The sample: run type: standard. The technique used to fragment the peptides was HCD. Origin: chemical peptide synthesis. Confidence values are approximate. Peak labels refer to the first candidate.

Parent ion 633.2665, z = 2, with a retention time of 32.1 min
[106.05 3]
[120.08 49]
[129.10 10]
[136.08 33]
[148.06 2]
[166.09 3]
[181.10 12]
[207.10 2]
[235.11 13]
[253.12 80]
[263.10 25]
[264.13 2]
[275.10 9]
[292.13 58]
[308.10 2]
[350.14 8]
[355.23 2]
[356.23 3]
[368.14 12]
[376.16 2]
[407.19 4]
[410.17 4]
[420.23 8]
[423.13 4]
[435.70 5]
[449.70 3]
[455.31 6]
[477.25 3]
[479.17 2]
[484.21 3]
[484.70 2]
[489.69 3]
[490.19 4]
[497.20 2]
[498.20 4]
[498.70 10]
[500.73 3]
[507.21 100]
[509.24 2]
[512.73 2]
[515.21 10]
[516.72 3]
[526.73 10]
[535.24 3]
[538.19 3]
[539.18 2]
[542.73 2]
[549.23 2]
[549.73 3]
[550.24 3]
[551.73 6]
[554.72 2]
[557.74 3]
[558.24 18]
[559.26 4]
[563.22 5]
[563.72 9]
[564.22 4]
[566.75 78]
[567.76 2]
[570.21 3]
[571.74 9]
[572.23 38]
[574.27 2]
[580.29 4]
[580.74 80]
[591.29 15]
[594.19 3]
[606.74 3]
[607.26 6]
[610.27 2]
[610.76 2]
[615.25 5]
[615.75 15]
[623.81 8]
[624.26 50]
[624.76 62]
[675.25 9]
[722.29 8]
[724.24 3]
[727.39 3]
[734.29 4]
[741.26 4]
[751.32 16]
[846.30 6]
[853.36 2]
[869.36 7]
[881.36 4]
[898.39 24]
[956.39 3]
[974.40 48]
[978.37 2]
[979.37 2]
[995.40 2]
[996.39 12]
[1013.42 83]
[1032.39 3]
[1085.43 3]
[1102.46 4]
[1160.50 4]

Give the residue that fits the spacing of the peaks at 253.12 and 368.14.
The gap equals 115.02 and corresponds to aspartate (D), which has a residue mass of 115.03.

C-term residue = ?
S (serine).

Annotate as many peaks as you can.
y1+ +S 106.05
y2+ +F 253.12
y3+ +D 368.14
y4+ +F 515.21
y5+ +C[Carbamidomethyl] 675.25
y8+ +KGN 974.40
y9+ +Q 1102.46
y9++ 551.73
b2+ +YQ 292.13
b3+ +K 420.23
b4+ +G 477.25
b5+ +N 591.29
b6+ +C[Carbamidomethyl] 751.32
b6++ 376.16
b7+ +F 898.39
b7++ 449.70
b8+ +D 1013.42
b8++ 507.21
b9++ +F 580.74
y2-H2O+ 235.11
y3-H2O+ 350.14
y4-H2O+ 497.20
y8-H2O+ 956.39
y9-NH3+ 1085.43
y9-H2O++ 542.73
b2-NH3+ 275.10
b6-NH3+ 734.29
b7-NH3+ 881.36
b8-H2O+ 995.40
b8-NH3+ 996.39
b8-H2O++ 498.20
b8-NH3++ 498.70
b9-H2O++ 571.74
b9-NH3++ 572.23
a2+ 264.13
parent-H2O++ 624.26
parent-NH3++ 624.76
int FD 263.10
int C[Carbamidomethyl]F 308.10
int FDF 410.17
int C[Carbamidomethyl]FD 423.13
int GNC[Carbamidomethyl]F 479.17
imm. F 120.08
imm. Y 136.08

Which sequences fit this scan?
YQKGNC[Carbamidomethyl]FDFS
Reliability: confident
Close rivals: none in contention

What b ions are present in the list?
b2, b3, b4, b5, b6, b7, b8 and b9.

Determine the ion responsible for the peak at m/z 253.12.
m/z 253.12 is assigned as y2+, that is, the last 2 residues (FS), charge 1+.